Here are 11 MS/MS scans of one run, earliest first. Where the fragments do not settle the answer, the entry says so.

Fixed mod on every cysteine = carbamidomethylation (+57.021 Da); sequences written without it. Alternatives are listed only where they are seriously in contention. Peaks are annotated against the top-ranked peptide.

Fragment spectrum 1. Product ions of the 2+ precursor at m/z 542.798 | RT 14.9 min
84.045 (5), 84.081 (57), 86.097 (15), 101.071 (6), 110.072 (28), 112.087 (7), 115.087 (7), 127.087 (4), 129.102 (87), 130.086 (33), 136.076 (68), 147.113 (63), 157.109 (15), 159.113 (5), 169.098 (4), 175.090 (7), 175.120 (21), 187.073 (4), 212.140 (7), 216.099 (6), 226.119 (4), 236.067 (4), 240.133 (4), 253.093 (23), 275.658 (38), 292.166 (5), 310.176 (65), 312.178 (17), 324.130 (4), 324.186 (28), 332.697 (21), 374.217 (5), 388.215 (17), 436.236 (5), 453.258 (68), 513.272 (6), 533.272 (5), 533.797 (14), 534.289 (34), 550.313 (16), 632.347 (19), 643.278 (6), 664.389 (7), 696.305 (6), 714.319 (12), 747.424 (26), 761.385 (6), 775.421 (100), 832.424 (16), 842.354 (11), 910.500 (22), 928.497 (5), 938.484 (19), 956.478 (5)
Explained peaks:
- 84.05: imm Q-NH3
- 84.08: imm K-NH3
- 101.07: imm Q
- 112.09: imm R-NH3
- 129.10: y1-H2O
- 130.09: y1-NH3
- 136.08: imm Y
- 147.11: y1
- 169.10: internal-PA
- 226.12: internal-PQ
- 275.66: b6(2+)
- 292.17: y2-H2O
- 310.18: y2
- 324.19: b7(2+)
- 388.22: b8(2+)
- 436.24: b5-NH3
- 453.26: b5
- 533.80: precursor-H2O(2+)
- 534.29: precursor-NH3(2+)
- 550.31: b6
- 632.35: y5
- 747.42: a8
- 775.42: b8
- 928.50: y9
- 938.48: b9
What it could be:
#1 RPAGAPPQYK (probable, 90%)
PTMs: none | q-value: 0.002 | Order taken from the database: P2-A5

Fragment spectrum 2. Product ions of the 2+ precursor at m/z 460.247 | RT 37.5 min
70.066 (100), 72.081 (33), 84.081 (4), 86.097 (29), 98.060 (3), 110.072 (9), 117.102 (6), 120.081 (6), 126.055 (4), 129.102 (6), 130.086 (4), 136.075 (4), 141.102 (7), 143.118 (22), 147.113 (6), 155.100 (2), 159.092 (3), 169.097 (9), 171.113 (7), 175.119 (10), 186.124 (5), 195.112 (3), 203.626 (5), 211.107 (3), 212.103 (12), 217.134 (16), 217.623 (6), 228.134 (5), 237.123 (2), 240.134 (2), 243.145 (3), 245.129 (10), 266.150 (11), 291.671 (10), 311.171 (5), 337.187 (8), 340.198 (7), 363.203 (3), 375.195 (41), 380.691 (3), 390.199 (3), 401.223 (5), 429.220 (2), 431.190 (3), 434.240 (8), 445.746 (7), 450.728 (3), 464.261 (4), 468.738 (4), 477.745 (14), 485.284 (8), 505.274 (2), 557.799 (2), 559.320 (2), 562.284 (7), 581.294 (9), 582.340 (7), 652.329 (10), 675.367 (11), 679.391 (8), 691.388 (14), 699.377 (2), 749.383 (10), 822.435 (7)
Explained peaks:
- 70.07: imm P
- 72.08: imm V
- 84.08: imm K-NH3
- 120.08: imm F
- 129.10: y1-H2O
- 130.09: y1-NH3
- 141.10: internal-PA-CO
- 143.12: a2
- 147.11: y1
- 169.10: internal-PA
- 171.11: b2
- 375.20: y7(2+)
- 431.19: internal-PAFD
- 581.29: y5
- 652.33: y6
- 749.38: y7
What it could be:
#1 AVPAFDATK (uncertain, 55%)

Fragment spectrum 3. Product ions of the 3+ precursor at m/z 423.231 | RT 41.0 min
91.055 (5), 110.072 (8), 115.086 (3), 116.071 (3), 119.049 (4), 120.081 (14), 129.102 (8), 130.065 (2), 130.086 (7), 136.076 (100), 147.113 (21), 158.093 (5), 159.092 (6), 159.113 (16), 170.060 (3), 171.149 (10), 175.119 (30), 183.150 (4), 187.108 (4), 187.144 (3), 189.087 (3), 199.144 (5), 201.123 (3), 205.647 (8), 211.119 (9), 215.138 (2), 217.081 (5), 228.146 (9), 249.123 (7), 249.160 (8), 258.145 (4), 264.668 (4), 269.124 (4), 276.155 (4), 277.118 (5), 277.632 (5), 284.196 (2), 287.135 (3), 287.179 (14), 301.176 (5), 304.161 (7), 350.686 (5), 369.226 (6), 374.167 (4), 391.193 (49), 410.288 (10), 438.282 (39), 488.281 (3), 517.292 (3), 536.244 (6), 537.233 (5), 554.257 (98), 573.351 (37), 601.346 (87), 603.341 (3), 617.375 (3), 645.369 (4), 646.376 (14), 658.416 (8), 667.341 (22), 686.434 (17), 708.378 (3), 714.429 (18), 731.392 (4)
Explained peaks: none made
What it could be: no confident match

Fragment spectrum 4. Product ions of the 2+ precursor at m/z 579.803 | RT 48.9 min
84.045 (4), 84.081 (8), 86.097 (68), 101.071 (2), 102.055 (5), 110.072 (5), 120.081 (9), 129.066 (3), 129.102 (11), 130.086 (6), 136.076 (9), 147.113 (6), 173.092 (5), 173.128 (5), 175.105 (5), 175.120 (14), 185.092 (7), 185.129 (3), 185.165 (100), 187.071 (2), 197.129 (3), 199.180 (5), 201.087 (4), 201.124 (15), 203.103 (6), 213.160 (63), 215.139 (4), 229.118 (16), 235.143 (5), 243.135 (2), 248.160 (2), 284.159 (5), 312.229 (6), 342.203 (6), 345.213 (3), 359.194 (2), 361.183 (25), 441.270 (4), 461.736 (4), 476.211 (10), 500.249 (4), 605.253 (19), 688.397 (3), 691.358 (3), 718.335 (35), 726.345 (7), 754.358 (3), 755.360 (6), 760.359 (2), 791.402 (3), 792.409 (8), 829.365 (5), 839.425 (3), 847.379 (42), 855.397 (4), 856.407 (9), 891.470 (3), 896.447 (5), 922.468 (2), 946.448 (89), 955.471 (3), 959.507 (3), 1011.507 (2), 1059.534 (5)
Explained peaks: none made
What it could be: no reliable match

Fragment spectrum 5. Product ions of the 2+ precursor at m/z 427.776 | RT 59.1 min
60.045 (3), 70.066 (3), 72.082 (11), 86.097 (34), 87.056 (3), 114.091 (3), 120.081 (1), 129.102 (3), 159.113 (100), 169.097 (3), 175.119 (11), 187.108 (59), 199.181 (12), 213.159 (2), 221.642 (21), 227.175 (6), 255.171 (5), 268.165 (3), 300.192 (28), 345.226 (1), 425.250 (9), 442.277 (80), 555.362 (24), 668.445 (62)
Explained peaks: none made
What it could be: no reliable match

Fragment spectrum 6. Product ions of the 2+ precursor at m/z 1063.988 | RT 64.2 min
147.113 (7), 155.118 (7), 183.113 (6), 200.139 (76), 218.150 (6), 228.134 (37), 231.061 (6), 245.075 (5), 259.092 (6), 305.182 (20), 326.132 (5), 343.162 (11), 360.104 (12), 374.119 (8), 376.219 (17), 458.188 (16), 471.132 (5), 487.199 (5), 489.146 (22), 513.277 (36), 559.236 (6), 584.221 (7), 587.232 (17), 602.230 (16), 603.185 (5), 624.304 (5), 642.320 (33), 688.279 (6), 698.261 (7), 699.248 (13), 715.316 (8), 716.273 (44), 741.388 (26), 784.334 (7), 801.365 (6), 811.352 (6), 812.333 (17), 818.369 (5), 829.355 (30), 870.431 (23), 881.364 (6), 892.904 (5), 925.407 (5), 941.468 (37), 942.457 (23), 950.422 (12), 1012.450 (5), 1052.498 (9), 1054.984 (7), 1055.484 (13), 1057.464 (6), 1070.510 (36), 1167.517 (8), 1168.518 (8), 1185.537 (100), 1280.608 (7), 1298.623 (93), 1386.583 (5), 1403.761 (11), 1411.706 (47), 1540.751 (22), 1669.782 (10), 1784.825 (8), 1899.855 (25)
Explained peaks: none made
What it could be: no reliable match

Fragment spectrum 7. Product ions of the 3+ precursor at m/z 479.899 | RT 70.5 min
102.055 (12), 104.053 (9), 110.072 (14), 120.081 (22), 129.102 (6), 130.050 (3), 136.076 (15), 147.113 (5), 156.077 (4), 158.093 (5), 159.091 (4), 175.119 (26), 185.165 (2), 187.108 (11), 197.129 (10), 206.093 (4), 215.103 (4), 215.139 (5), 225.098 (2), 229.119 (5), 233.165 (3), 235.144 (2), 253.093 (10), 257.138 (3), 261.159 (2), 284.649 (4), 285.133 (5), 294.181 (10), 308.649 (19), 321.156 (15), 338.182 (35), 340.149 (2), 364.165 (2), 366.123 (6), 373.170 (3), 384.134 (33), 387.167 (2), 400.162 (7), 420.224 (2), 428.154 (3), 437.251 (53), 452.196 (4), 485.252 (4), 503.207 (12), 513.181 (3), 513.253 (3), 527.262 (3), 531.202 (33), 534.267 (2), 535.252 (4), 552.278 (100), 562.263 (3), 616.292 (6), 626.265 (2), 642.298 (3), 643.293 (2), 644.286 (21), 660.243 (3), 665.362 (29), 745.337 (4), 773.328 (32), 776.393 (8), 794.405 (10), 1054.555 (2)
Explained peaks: none made
What it could be: no peptide assigned

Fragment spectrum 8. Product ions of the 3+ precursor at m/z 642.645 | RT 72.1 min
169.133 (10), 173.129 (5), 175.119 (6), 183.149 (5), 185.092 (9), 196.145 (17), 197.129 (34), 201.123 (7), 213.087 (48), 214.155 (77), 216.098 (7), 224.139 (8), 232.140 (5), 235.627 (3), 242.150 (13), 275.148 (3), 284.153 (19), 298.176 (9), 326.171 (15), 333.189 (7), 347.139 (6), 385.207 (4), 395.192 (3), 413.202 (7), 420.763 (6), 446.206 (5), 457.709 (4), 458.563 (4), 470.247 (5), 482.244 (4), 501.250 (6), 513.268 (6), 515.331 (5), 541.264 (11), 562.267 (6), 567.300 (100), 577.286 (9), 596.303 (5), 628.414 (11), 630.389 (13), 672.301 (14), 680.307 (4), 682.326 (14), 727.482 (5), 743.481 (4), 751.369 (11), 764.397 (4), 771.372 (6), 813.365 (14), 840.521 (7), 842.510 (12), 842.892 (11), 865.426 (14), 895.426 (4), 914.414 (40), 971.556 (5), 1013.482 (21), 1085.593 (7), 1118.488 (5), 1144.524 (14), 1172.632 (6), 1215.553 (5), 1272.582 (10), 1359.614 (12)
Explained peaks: none made
What it could be: no reliable match

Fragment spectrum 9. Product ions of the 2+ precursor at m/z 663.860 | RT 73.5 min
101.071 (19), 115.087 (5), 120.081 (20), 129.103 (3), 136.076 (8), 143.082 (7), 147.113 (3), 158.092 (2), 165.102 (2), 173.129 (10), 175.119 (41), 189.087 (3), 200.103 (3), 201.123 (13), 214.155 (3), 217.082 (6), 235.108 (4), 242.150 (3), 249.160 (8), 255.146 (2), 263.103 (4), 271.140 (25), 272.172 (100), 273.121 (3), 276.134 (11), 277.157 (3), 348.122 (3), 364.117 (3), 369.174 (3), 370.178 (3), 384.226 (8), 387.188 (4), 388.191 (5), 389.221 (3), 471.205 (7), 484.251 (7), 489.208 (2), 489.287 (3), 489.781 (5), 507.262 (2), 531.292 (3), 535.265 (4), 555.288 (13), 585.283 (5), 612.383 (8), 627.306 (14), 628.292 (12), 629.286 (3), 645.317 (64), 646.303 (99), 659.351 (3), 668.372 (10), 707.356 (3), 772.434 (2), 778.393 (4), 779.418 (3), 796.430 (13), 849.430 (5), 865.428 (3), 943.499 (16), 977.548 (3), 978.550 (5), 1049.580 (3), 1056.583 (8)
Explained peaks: none made
What it could be: no confident match

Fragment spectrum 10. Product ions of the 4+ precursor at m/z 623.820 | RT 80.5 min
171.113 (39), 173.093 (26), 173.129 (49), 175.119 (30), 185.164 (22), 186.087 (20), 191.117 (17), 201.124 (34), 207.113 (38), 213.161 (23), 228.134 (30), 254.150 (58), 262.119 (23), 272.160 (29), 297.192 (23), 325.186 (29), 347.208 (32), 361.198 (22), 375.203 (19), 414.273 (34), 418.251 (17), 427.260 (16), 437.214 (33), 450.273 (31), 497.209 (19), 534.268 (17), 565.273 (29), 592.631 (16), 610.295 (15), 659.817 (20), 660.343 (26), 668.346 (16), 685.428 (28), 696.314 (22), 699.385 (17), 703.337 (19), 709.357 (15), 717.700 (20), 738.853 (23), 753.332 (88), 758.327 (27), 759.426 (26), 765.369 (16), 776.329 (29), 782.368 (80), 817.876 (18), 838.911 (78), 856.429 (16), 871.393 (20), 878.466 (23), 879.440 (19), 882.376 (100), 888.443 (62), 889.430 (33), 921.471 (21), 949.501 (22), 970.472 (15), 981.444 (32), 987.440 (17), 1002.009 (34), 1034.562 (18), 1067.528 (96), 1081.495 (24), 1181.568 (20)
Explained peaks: none made
What it could be: not identified

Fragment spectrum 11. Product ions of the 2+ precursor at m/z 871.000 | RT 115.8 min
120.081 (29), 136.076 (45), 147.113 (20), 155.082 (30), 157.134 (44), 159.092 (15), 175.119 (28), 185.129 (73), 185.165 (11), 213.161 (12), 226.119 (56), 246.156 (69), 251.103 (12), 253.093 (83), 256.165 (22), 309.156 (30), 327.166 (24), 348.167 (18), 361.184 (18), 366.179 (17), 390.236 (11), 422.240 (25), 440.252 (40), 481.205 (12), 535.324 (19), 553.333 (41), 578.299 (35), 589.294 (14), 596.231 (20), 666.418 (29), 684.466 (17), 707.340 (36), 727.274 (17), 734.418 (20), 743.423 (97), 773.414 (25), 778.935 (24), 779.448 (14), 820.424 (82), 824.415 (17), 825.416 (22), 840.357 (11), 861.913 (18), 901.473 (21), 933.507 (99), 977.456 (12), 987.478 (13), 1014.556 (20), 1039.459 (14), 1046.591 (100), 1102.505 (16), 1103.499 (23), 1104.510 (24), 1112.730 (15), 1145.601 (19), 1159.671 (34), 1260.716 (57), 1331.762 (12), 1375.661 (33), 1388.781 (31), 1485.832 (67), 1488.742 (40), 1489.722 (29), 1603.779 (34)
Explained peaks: none made
What it could be: no reliable match
Several fragments fit a peptide of similar m/z: HDIDDMLQALLDDAR (2+, m/z 870.91): y1 175.12, y2 246.16, b2 253.09, y3 361.18, b3 366.18, b4 481.21, y5 589.29, b5 596.23, b6 727.27, y7 773.41, b7 840.36, y8 901.47, y9 1014.56, y10 1145.60, y12 1375.66, y13 1488.74

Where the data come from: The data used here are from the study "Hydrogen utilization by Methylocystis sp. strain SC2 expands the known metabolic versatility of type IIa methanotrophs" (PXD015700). Taxon: Methylocystis hydrogenophila. Sample details: strain: SC2; material: cells. Cleaved with trypsin. Data were collected on Q Exactive.